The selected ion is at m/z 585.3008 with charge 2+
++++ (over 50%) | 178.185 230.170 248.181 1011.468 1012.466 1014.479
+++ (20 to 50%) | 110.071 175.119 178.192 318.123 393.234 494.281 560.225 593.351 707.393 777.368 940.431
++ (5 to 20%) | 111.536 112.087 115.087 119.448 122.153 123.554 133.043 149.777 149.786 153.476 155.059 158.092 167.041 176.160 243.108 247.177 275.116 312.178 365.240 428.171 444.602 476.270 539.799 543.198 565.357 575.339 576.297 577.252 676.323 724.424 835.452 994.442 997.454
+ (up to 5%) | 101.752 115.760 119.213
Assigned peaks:
112.087,immonium R-NH3
133.043,immonium C(cam)
158.092,y_1-NH3
175.119,y_1
230.170,tag ion
318.123,y_2-NH3
365.240,a_1
393.234,b_1
476.270,b_2-H2O
494.281,b_2
560.225,y_4-NH3
565.357,a_3
575.339,b_3-H2O
576.297,prec-H2O²⁺
577.252,y_4
593.351,b_3
676.323,y_5
707.393,b_4
777.368,y_6
835.452,b_5
Peptide call: (tmt)-YTVNQC(cam)R, probability 0.99
Modified residues: a TMT 6/10/11-plex tag on the N-terminus and carbamidomethylation on C6; Theoretical neutral mass: 1168.5862 Da; Bonds covered: 6 of 6; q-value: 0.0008; Source protein: Ceruloplasmin (CP, P00450); Protein positions: 713-719; Species: Homo sapiens; Measured neutral mass: 1168.587 Da; Residues whose order the peaks leave open: none

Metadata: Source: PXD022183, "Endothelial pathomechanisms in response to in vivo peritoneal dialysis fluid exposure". The sample was taken from Homo sapiens. Micro-dissected arteriolar rings lysed in urea/thiourea/CHAPS buffer, FASP tryptic digestion, TMT 10-plex labelling, pooled, high-pH reverse-phase offline fractionation, low-pH nano-LC-MS/MS with data-dependent top-15 HCD on Orbitrap. Digestion protease: trypsin. The spectra come from Q Exactive, and fragmentation was by HCD.